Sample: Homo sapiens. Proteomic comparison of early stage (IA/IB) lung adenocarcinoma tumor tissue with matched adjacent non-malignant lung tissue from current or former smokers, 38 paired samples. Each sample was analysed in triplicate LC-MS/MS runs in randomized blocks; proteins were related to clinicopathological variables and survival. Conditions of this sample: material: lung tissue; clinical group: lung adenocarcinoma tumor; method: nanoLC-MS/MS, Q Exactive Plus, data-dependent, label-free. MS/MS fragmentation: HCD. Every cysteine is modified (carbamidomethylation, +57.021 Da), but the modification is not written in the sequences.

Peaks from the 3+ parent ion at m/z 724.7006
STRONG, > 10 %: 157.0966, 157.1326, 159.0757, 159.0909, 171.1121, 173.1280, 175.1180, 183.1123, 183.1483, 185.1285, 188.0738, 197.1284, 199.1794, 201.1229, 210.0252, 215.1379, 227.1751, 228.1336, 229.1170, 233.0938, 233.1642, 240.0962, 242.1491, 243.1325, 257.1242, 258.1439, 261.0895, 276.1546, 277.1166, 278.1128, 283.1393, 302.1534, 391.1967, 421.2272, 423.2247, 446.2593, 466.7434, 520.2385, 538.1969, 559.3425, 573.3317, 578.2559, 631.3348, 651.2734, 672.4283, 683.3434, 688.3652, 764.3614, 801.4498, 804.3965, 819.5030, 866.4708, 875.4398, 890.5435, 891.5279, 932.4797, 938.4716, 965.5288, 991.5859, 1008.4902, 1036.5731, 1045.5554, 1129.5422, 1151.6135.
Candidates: {"MEYNLIQQCTAFLLDALK picked at isotope +1": "90%"}
Modifications: only the fixed ones
Chemical formula: C97H155N23O29S2
Calculated monoisotopic mass: 2170.0802 Da
Protein: Clathrin heavy chain 1 (CLTC, Q00610)
Neutral mass: 2171.080 Da (M+1 peak)
Stretches of unproven order: M1-E2, Y3-N4, D15-K18
Peaks accounted for:
- a2, 233.0938
- b2, 261.0895
- internal YNL, 391.1967
- y4, 446.2593
- internal EYNL, 520.2385
- b4, 538.1969
- y5, 559.3425
- y11-18(2+), 631.3348
- b5, 651.2734
- y6, 672.4283
- b6, 764.3614
- y7, 819.5030
- y8, 890.5435
- y9, 991.5859
- y10, 1151.6135